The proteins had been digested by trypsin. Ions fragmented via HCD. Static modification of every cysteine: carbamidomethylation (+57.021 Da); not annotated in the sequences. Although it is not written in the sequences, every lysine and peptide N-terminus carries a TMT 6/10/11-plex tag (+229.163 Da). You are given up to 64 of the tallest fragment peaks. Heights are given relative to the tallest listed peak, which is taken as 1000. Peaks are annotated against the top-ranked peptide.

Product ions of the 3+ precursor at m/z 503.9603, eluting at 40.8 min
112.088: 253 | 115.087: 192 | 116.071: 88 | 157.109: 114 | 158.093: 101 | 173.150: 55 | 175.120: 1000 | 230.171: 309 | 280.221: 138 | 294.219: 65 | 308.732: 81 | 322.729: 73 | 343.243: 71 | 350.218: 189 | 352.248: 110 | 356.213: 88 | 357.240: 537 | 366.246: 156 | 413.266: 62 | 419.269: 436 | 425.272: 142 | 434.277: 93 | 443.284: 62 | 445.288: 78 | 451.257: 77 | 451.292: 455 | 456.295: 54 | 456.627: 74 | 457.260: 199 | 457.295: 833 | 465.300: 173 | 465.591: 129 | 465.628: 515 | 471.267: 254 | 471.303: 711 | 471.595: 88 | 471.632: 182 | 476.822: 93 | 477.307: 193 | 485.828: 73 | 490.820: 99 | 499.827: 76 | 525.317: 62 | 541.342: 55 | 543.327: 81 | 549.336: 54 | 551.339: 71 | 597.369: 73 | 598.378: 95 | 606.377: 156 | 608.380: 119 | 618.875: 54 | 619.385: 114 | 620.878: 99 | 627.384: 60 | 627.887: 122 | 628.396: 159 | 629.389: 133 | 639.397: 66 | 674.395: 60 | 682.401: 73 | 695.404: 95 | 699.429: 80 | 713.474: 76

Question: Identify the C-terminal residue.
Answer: R = arginine.

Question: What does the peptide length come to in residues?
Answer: Length: 9 residues.

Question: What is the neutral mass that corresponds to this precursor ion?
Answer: 1508.859 Da, from (m/z − 1.00728) × 3.

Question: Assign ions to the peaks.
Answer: 112.088 immonium R-NH3, 157.109 y1-H2O, 158.093 y1-NH3, 175.120 y1, 230.171 tag ion, 294.219 b1^2+, 322.729 b2^2+, 350.218 y6^2+, 357.240 b3-H3PO4^2+, 434.277 b5-H3PO4^2+, 471.303 prec-H3PO4^3+, 490.820 b6-H3PO4^2+, 525.317 int(PGLTR), 541.342 b7-H3PO4^2+, 682.401 y6-NH3, 699.429 y6, 713.474 b3-H3PO4

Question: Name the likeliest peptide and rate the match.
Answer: KGS(ph)PGLTRR (confidence 99%)